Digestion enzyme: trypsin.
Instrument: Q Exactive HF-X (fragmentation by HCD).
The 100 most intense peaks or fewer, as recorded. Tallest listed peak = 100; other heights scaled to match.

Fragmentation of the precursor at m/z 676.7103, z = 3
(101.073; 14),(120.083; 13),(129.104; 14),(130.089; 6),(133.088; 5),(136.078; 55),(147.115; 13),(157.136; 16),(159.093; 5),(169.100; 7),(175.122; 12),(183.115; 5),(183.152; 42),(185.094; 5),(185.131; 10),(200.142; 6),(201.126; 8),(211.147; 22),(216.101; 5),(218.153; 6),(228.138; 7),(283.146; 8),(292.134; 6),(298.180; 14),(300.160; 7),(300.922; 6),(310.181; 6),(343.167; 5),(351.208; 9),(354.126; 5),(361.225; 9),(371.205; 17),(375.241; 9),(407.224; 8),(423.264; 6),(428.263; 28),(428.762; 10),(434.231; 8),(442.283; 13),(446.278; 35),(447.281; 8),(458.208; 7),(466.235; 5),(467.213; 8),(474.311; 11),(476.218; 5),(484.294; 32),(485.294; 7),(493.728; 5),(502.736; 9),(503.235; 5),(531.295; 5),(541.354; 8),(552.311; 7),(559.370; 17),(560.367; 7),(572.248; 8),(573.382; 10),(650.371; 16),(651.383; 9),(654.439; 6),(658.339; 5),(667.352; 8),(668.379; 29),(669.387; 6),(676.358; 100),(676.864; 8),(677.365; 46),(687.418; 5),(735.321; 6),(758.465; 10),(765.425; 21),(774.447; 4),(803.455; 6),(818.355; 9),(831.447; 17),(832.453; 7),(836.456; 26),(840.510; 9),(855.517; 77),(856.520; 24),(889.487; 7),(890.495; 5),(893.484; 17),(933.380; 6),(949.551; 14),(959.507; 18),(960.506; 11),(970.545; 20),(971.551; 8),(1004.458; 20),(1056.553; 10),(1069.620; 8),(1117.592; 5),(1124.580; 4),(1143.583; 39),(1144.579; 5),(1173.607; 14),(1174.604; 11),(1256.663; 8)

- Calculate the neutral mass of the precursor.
  2027.109 Da, which is the difference m/z − 1.00728 multiplied by 3.

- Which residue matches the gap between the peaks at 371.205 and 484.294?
  A gap of 113.089 fits leucine or isoleucine (L/I), residue mass 113.084.

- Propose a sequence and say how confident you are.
  RVDIPSYQVDPGQVISVR, 99%

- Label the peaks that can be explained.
  immonium Q 101.073
b2-NH3²⁺ 120.083
immonium Y 136.078
y1 175.122
internal PGQ 283.146
internal IPS 298.180
internal QVD 343.167
y3 361.225
b3 371.205
b7-H2O²⁺ 407.224
y8²⁺ 428.263
y8²⁺ 13C 428.762
y4 474.311
internal PSYQ 476.218
b4 484.294
b4 13C 485.294
y5 573.382
b6-H2O 650.371
b6 668.379
b6 13C 669.387
y7 758.465
a7 803.455
b7 831.447
b7 13C 832.453
y8 855.517
y8 13C 856.520
b8 959.507
b8 13C 960.506
y9 970.545
y9 13C 971.551
y10 1069.620
b10 1173.607
b10 13C 1174.604

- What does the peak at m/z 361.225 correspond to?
  At m/z 361.225 the ion is y3, which denotes the last 3 residues (SVR), charge 1+.

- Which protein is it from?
  Small ribosomal subunit protein uS4 (rpsD, A0A1D2KMZ7, Brochothrix thermosphacta), residues 125 to 142.

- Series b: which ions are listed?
  b3, b4, b6, b7, b8 and b10.